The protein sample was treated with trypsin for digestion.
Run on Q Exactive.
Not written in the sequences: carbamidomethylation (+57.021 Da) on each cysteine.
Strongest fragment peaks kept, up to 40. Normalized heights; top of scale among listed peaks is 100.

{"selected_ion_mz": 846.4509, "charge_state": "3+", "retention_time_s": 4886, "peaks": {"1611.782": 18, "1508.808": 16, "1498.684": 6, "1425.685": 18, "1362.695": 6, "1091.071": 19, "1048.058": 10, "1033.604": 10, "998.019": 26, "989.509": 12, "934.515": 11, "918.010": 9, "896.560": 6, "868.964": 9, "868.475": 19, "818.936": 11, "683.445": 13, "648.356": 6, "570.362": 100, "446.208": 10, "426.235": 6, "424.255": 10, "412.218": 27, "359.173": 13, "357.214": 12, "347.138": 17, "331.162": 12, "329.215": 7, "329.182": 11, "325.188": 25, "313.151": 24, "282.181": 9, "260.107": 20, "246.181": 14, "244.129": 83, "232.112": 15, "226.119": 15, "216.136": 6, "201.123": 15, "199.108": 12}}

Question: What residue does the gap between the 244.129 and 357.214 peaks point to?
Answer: The difference is 113.085, which corresponds to leucine or isoleucine (L/I), residue mass 113.084.

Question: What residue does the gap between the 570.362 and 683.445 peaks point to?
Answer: Gap 113.083: leucine or isoleucine (L/I), residue mass 113.084.

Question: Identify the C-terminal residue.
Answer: The residue is lysine (K).

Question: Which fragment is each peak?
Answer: 570.362 -> y5, 244.129 -> b3, 998.019 -> y18(2+), 325.188 -> int(PQV), 260.107 -> int(VC), 868.475 -> y16(2+), 1091.071 -> y20(2+), 347.138 -> int(SVC), 1508.808 -> y14, 201.123 -> int(IS), 226.119 -> b3-18, 232.112 -> int(VC-28), 246.181 -> y2, 683.445 -> y6, 359.173 -> int(VCV), 357.214 -> b4, 989.509 -> y18-17(2+), 818.936 -> y15(2+), 329.182 -> int(VQT), 424.255 -> int(NVIP), 446.208 -> int(SVCV), 918.010 -> y17(2+), 426.235 -> b5-18, 896.560 -> y8, 216.136 -> a3

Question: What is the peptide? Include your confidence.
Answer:
#1 SGVISVCVVQTDSTAHNVIPQVVK (confidence 0.99)